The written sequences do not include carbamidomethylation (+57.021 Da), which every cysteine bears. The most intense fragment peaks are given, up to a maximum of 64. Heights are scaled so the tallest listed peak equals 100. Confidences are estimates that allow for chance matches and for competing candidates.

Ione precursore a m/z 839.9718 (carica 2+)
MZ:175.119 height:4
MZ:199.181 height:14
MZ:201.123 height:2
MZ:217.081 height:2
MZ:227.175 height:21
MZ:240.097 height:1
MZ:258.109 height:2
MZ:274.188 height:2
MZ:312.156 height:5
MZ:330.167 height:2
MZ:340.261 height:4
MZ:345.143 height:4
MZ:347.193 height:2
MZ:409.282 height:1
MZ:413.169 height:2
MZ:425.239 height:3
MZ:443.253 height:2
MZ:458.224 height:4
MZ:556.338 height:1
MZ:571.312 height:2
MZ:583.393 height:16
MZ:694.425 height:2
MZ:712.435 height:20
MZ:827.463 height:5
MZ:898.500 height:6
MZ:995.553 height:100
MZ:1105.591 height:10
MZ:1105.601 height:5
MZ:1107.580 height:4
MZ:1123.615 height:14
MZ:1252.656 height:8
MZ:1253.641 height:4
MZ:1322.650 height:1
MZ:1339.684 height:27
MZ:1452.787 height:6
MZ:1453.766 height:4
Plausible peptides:
  ILLSEQPADEPLVVR (confidence 99%)
Molecular formula: C75H127N19O24; Mass error: -0.6 ppm; Cleavages seen: 11 of 14; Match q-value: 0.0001; Residues the ladder does not order: P11-V13
Fragment ions: 175.119 [y1] | 199.181 [a2] | 201.123 [LS internal] | 217.081 [SE internal] | 227.175 [b2] | 240.097 [EQ-H2O internal] | 258.109 [EQ internal] | 274.188 [y2] | 312.156 [LSE-H2O internal] | 330.167 [LSE internal] | 340.261 [b3] | 345.143 [SEQ internal] | 409.282 [b4-H2O] | 413.169 [PADE internal] | 443.253 [LLSE internal] | 458.224 [LSEQ internal] | 556.338 [b5] | 583.393 [y5] | 694.425 [y6-H2O] | 712.435 [y6] | 827.463 [y7] | 898.500 [y8] | 995.553 [y9] | 1105.601 [y10-H2O] | 1123.615 [y10] | 1252.656 [y11] | 1322.650 [y12-NH3] | 1339.684 [y12]

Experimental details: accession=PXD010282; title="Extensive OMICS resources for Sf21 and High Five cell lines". Species listed for the study: Spodoptera frugiperda and Trichoplusia ni. Experimental condition: strain: High Five; material: cells; extract: tryptic peptides, high pH reversed-phase prefractionated; method: MaxQuant Andromeda peak list, HCD FTMS. The protein sample was treated with trypsin for digestion. These are deconvoluted peaks, so an ion of higher charge, the precursor included, can appear at its 1+ m/z.